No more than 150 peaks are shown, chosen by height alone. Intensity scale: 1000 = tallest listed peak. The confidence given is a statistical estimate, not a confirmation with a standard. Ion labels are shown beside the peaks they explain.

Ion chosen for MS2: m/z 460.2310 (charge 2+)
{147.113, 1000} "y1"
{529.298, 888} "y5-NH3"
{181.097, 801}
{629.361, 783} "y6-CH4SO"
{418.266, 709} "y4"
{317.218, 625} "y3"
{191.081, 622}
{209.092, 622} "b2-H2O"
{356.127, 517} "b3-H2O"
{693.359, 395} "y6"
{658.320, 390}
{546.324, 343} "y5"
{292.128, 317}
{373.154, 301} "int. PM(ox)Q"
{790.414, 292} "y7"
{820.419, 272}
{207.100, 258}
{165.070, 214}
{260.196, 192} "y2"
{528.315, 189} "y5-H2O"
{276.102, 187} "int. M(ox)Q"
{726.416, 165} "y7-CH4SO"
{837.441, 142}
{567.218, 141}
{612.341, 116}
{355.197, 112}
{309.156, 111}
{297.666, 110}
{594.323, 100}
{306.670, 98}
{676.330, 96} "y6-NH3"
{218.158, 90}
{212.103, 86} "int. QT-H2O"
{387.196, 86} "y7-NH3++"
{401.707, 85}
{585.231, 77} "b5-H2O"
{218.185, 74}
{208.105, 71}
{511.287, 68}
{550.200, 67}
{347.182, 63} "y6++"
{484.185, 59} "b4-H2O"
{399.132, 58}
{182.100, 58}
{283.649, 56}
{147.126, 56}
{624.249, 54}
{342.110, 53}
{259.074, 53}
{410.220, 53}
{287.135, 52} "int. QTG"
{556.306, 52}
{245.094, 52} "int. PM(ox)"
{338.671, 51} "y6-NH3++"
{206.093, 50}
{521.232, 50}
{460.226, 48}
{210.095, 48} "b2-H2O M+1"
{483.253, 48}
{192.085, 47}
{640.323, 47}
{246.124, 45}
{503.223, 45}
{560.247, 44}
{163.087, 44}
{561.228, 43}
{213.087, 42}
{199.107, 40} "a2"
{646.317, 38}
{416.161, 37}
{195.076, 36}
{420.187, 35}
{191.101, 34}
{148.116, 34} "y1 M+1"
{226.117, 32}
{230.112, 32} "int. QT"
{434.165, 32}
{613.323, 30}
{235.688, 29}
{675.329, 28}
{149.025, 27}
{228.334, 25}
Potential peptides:
1. EPM(ox)QTGIK	confident
Mods: oxidation on M3 | Molecular formula: C38H66N10O14S | Source protein: ATP synthase F(1) complex subunit alpha, mitochondrial (ATP5F1A, P25705) | Residues: 187-194 | Measured neutral mass: 918.447 Da

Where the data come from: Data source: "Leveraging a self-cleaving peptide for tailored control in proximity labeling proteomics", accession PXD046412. This sample is of Homo sapiens origin. Conditions of this sample: material: cells; extract: streptavidin pull-down of biotinylated proteins. Protein cleavage by trypsin. The data come from Q Exactive HF. Fragment peaks have been charge-reduced to 1+ wherever their charge could be determined.